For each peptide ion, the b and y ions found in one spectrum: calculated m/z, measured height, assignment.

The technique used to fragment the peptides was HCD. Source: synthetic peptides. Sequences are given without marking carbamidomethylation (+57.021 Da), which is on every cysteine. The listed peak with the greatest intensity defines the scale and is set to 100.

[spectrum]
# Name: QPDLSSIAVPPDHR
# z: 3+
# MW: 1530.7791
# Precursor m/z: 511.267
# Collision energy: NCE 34
MZ	int [%]	annotation
175.119	41	y1
226.119	3	b2
262.632	8	y4(2+)
311.159	48	y5(2+)
312.178	90	y2
427.205	7	y3
524.258	30	y4
621.310	100	y5
628.294	11	b6
702.367	2	y13(2+)
720.379	6	y6
741.378	7	b7
791.416	7	y7
812.415	10	b8

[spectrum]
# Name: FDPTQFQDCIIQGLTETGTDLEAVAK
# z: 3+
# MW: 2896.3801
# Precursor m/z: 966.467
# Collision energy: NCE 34
MZ	int [%]	annotation
147.113	35	y1
218.150	72	y2
263.103	14	b2
317.218	30	y3
360.155	5	b3
388.255	65	y4
461.203	9	b4
517.298	33	y5
589.262	67	b5
630.382	47	y6
736.330	40	b6
745.409	27	y7
846.457	28	y8
864.389	28	b7
903.478	90	y9
979.416	15	b8
1004.526	100	y10
1133.568	54	y11
1139.446	43	b9
1234.616	68	y12
1252.530	43	b10
1347.700	8	y13
1365.614	16	b11
1404.722	34	y14
1493.673	4	b12
1532.780	8	y15
1550.694	6	b13

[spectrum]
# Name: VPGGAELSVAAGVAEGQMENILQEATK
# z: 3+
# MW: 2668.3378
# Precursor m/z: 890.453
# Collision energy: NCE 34
MZ	int [%]	annotation
147.113	49	y1
248.160	28	y2
448.240	34	y4
576.299	27	y5
689.383	52	y6
802.467	32	y7
810.436	34	b9
952.510	22	b11
1009.531	100	b12
1045.552	61	y9
1176.593	46	y10
1361.673	34	y12

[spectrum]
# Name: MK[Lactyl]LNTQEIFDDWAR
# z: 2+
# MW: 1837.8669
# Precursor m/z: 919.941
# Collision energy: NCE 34
MZ	int [%]	annotation
175.119	25	y1
246.156	9	y2
332.164	100	b2
432.235	49	y3
445.248	28	b3
547.262	41	y4
559.291	5	b4
660.339	2	b5
662.289	16	y5
809.358	41	y6
917.440	2	b7
922.442	37	y7
1051.484	39	y8
1179.543	45	y9
1280.591	41	y10
1394.634	65	y11
1507.718	73	y12